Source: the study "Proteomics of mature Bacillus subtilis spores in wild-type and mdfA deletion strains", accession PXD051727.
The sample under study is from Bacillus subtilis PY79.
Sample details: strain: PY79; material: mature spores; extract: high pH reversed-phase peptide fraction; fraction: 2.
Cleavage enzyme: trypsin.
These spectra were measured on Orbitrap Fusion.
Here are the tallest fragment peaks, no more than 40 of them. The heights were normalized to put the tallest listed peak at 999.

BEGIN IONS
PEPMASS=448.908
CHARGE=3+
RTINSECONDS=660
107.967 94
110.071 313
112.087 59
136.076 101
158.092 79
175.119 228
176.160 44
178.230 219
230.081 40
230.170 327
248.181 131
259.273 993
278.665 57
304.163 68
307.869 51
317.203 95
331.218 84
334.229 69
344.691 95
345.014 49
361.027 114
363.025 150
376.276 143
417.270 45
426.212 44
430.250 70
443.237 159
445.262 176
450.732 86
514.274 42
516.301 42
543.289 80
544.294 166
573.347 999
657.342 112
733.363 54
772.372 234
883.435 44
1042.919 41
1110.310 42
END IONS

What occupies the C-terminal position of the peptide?
Residue: arginine (R).

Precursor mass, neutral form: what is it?
Multiplying (m/z − 1.00728) by 3 gives a neutral mass of 1343.702 Da.

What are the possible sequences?
[+229.1629]-SQPDDIRER
Confidence: 0.99

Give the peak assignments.
Imm-R-NH3 112.09 | y1-NH3+ 158.09 | y1+ 175.12 | cleaved tag 230.17 | y4-NH3++ 278.67 | y2+ 304.16 | b1+ 317.20 | y5++ 344.69 | a2+ 417.27 | prec-NH3+++ 443.24 | b2+ 445.26 | y7++ 450.73 | y4+ 573.35 | b4+ 657.34 | b5+ 772.37 | y7-NH3+ 883.44

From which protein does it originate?
Uncharacterized protein YitL (yitL, O06747), residues 258 to 266.

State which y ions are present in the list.
y1, y2, y4, y5 and y7.

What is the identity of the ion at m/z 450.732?
For m/z 450.732, the assignment is y7++: the last 7 residues (PDDIRER), charge 2+.

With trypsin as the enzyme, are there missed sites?
Cleavage did not occur after R7; the total is 1.